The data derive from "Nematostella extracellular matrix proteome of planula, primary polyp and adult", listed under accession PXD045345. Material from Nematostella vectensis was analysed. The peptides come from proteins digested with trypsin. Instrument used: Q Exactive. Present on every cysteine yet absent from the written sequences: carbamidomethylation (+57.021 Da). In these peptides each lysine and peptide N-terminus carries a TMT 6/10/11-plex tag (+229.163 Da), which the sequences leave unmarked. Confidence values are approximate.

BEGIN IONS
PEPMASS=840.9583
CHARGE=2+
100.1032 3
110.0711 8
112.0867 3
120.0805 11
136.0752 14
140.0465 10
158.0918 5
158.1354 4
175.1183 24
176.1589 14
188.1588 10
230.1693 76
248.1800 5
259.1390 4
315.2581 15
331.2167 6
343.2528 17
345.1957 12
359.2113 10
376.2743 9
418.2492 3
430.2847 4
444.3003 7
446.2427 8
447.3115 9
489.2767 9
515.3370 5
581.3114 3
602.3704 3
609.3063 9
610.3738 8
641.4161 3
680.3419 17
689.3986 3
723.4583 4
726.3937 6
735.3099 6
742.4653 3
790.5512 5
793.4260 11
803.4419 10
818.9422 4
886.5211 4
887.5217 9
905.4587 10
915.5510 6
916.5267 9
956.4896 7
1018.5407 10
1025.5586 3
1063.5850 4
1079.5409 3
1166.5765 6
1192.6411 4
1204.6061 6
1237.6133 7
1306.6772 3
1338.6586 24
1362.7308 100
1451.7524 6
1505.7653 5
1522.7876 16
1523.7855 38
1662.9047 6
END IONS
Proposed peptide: ITASSNLFENVTR (very high)
Modified residues: only the fixed ones; Molecular formula: C70[13C]4H122N19[15N]O24; Calculated monoisotopic mass: 1679.9045 Da; Cleavages seen: 11 of 12; Protein match: Uncharacterized protein (NEMVEDRAFT_v1g93222, A7RTP5); Protein positions: 966-978; Measured neutral mass: 1679.902 Da; Stretches of unproven order: V11-T12
Identified fragments: 112.0867 (imm(R-NH3)); 120.0805 (imm(F)); 158.0918 (y1-NH3); 175.1183 (y1); 230.1693 (whole tag); 259.1390 (y2-NH3); 315.2581 (a1); 343.2528 (b1); 444.3003 (b2); 489.2767 (y4); 515.3370 (b3); 602.3704 (b4); 689.3986 (b5); 803.4419 (b6); 916.5267 (b7); 1063.5850 (b8); 1079.5409 (y9); 1166.5765 (y10); 1192.6411 (b9); 1237.6133 (y11); 1306.6772 (b10); 1338.6586 (y12)